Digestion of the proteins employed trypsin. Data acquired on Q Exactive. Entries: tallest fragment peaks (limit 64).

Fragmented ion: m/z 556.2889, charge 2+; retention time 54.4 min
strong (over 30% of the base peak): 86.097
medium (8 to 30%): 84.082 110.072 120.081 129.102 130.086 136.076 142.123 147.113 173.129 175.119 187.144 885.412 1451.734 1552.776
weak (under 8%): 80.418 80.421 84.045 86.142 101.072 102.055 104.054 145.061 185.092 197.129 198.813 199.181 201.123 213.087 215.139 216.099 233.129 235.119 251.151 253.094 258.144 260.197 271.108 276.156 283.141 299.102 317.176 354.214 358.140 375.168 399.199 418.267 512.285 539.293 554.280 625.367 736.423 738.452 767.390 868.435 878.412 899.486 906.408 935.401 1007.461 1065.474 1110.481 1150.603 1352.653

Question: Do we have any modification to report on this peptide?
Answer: No, none.

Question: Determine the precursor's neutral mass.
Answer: Taking the proton mass 1.00728 off the m/z and then multiplying by 2 gives 1110.563 Da.

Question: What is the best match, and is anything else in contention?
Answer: DPYTVFIEK
P(correct): 99%

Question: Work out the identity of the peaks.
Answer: 147.113 y1; 276.156 y2; 736.423 y6; 899.486 y7; 213.087 b2; 129.102 y1-H2O; 130.086 y1-NH3; 258.144 y2-H2O; 358.140 b3-H2O; 185.092 a2; 84.045 immonium E-H2O; 84.082 immonium K-NH3; 86.097 immonium L/I; 102.055 immonium E; 120.081 immonium F; 136.076 immonium Y

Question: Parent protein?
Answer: Peptidase, S41 family (TPHV1_300007, A0A0B7H0A6, Treponema phagedenis), residues 78 to 86; it is shared, with other genes numbering 1.